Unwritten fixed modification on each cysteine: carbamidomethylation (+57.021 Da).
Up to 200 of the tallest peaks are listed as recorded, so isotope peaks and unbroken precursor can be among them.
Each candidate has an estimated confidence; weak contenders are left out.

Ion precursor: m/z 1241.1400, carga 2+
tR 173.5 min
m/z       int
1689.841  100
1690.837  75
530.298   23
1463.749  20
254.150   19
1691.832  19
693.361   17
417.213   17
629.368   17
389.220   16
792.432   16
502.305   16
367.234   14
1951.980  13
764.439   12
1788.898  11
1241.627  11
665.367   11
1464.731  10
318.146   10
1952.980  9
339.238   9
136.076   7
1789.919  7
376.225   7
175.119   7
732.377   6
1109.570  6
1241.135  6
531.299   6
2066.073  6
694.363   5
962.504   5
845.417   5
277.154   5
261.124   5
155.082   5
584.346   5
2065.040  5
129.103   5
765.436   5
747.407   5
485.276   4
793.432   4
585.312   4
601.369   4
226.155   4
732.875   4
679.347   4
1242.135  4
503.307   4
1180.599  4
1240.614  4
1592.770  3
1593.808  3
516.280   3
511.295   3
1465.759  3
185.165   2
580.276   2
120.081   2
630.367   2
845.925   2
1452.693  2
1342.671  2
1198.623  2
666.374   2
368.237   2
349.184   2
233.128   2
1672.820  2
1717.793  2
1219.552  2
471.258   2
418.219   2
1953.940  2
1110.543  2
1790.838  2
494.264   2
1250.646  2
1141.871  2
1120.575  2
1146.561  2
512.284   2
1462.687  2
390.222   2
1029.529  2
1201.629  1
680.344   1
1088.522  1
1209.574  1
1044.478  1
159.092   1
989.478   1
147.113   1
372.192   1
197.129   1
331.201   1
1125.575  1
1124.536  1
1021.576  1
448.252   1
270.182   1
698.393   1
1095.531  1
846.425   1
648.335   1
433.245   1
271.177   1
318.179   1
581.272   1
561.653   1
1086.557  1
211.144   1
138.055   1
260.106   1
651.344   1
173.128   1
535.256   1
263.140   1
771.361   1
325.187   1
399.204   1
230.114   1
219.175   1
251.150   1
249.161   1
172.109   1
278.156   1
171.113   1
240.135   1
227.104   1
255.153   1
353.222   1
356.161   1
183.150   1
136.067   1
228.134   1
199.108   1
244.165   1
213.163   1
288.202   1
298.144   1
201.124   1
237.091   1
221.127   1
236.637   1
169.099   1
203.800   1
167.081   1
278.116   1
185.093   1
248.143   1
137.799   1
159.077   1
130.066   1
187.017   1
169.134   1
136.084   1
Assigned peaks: 120.081: Imm-F | 136.076: Imm-Y | 155.082: int(PG) | 159.092: Imm-W | 169.134: int(VP-28) | 175.119: y1 | 197.129: int(VP) | 199.108: int(PE-28) | 227.104: int(PE) | 233.128: a2 | 249.161: int(IY-28) | 251.150: int(LH) | 254.150: int(PGV) | 255.153: int(PGV) isotope | 261.124: b2 | 263.140: int(YV) | 270.182: int(GVI) | 277.154: int(IY) | 278.156: int(IY) isotope | 318.146: b3 | 349.184: y3 | 367.234: int(PGVI) | 368.237: int(PGVI) isotope | 376.225: int(VIY) | 389.220: a4 | 390.222: a4 isotope | 399.204: b4-18 | 417.213: b4 | 418.219: b4 isotope | 433.245: int(GVIY) | 448.252: y4 | 502.305: a5 | 503.307: a5 isotope | 512.284: b5-18 | 530.298: b5 | 531.299: b5 isotope | 581.272: int(PEPWA) | 585.312: y5 | 629.368: int(PGVIYV) | 630.367: int(PGVIYV) isotope | 665.367: a6 | 666.374: a6 isotope | 693.361: b6 | 694.363: b6 isotope | 698.393: y6 | 732.377: y12^2 | 732.875: y12^2 isotope | 764.439: a7 | 765.436: a7 isotope | 792.432: b7 | 793.432: b7 isotope | 845.417: y14^2 | 845.925: y14^2 isotope | 846.425: y14^2 2nd isotope | 962.504: y8 | 1109.570: y9 | 1110.543: b19^2 | 1180.599: y10 | 1241.135: parent^2 | 1241.627: parent^2 isotope | 1242.135: parent^2 2nd isotope | 1463.749: y12 | 1592.770: y13 | 1672.820: y14-17 | 1689.841: y14 | 1690.837: y14 isotope | 1691.832: y14 2nd isotope | 1788.898: y15 | 1951.980: y16 | 1952.980: y16 isotope | 2065.040: y17
Peptide matches:
#1 YPGVIYVPEPWAFYTLHVSSR	very likely
Chemical formula: C121H169N27O30 | Monoisotopic mass: 2480.2529 Da | Bond coverage: 17 of 20 | Protein: Ceroid-lipofuscinosis neuronal protein 6 (CLN6, Q9NWW5) | Precursor neutral mass: 2480.265 Da | Order taken from the database: Y1-P2, P10-W11, Y14-T15

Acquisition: Species: Homo sapiens. Sample details: run type: fraction series; strain: HEK293; material: cells; dose: 250 µg peptide; fraction: 06. Peptides were produced with trypsin as the protease. Precursor fragmentation: HCD.